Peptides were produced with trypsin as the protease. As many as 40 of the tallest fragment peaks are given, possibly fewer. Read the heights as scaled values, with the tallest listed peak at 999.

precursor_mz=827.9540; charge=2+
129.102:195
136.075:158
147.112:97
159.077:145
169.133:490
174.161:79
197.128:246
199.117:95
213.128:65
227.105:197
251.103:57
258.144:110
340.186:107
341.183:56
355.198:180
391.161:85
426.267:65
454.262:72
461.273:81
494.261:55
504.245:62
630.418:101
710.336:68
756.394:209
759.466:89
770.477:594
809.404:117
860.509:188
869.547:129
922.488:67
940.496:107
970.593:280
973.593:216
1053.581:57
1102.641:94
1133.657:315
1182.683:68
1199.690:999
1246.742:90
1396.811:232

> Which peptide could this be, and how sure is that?
YSGTLYTVPLVNSLK
Probability correct: 0.99
Next best: -

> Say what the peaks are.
{"129.102": "y1-18", "136.075": "Y immonium", "147.112": "y1", "251.103": "b2", "391.161": "b4-18", "426.267": "y8-18^2", "461.273": "y4", "504.245": "b5-18", "770.477": "y7", "869.547": "y8", "970.593": "y9", "1133.657": "y10", "1246.742": "y11"}
Likely also present: TGVPVPELTEGTVLIK [z=2] - b2 159.077, b3 258.144, b4 355.198, y6 630.418, y7 759.466, y8 860.509, y9 973.593, y10 1102.641, y11 1199.690